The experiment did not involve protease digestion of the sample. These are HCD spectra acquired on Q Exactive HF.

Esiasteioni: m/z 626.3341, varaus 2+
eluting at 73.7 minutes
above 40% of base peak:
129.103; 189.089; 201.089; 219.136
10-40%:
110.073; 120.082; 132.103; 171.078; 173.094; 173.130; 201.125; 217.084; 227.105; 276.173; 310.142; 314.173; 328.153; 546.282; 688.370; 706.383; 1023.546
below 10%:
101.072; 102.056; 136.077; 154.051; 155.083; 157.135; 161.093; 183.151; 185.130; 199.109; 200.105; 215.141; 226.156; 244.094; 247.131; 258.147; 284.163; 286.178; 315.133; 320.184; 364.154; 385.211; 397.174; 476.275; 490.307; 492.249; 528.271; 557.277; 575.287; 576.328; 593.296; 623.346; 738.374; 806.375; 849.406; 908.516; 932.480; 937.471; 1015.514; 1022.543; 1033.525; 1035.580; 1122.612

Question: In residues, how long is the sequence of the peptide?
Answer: Residue count: 11.

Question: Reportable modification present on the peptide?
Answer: No, none to report.

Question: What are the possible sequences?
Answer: {"SEFKTLPETSL": "confident"}

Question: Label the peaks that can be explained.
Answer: 132.103: y1 | 219.136: y2 | 320.184: y3 | 546.282: y5 | 1035.580: y9 | 217.084: b2 | 364.154: b3 | 492.249: b4 | 593.296: b5 | 706.383: b6 | 932.480: b8 | 1033.525: b9 | 201.125: y2-H2O | 528.271: y5-H2O | 575.287: b5-H2O | 688.370: b6-H2O | 1015.514: b9-H2O | 189.089: a2 | 199.109: int PE-CO | 215.141: int TL | 227.105: int PE | 276.173: int FK | 310.142: int PET-H2O | 328.153: int PET | 490.307: int FKTL | 102.056: imm. E | 120.082: imm. F

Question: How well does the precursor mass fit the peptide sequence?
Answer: The deviation from the calculated m/z of 626.3270 is +11.3 ppm.

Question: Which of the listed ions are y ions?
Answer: y1, y2, y3, y5 and y9.

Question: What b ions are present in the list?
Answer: b2, b3, b4, b5, b6, b8 and b9.